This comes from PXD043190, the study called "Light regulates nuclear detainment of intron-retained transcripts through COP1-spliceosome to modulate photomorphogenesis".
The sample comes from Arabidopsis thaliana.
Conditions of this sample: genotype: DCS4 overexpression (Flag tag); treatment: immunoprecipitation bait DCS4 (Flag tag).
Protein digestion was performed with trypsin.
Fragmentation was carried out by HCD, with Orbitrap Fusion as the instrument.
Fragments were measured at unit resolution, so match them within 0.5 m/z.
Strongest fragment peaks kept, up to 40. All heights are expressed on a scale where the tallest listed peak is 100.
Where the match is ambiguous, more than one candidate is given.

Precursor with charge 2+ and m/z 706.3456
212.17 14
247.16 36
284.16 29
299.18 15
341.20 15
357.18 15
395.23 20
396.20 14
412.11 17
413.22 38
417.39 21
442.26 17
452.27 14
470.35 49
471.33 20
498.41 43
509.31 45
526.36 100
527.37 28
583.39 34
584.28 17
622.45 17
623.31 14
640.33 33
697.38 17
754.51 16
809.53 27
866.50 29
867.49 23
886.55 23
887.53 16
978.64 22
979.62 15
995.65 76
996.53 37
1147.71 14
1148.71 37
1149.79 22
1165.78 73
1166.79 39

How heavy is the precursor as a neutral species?
First m/z − 1.00728, then × 2: 1410.677 Da.

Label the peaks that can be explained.
247.16 -> y2, 417.39 -> y4, 886.55 -> y8, 212.17 -> b2, 299.18 -> b3, 413.22 -> b4, 526.36 -> b5, 809.53 -> b7, 866.50 -> b8, 995.65 -> b9, 1165.78 -> b11, 395.23 -> b4-H2O, 509.31 -> b5-NH3, 1147.71 -> b11-H2O, 498.41 -> a5, 697.38 -> p-H2O++, 527.37 -> b5 13C, 887.53 -> y8 13C, 996.53 -> b9 13C, 1166.79 -> b11 13C

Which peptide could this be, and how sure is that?
NPSNLPWGELGID, 99%

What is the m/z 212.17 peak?
m/z 212.17: b2, the first 2 residues (NP), charge 1+.

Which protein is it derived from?
Glyceraldehyde-3-phosphate dehydrogenase GAPA2, chloroplastic (GAPA2, Q9LPW0), residues 144 to 156 (other genes whose proteins hold it: 1).

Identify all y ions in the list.
y2, y4 and y8.

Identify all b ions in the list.
b2, b3, b4, b5, b7, b8, b9 and b11.